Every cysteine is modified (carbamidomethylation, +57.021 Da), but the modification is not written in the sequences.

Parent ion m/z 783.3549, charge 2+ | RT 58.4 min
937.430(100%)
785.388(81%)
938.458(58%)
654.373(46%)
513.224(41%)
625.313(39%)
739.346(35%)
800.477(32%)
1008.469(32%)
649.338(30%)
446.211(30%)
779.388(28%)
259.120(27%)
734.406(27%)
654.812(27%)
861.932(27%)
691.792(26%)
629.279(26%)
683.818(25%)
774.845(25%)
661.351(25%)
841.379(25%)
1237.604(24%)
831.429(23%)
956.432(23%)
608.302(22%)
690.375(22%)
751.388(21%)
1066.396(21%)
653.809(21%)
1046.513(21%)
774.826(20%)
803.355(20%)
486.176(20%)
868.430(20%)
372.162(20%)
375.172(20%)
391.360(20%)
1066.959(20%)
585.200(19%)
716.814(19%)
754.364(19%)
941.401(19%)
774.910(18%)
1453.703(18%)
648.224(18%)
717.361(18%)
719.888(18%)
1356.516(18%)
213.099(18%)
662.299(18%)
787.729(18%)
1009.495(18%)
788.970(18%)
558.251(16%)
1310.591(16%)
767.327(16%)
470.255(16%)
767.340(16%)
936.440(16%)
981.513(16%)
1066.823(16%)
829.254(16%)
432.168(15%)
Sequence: WAWNAPSEFCLGK (prob. 0.90)
Mods: only the fixed ones; Monoisotopic mass: 1564.7133 Da; Intensity explained: 14%; Bond coverage: 3 of 12
Assigned peaks:
937.430: y8
1008.469: y9
654.812: y11^2+
558.251: b4
629.279: b5
774.845: parent-NH3^2+

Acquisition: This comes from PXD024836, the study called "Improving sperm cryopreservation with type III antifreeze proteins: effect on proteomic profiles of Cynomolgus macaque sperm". The sample: organism: Macaca fascicularis; material: sperm. Peptides were generated by digestion with trypsin. Mass spectrometer used: timsTOF Pro.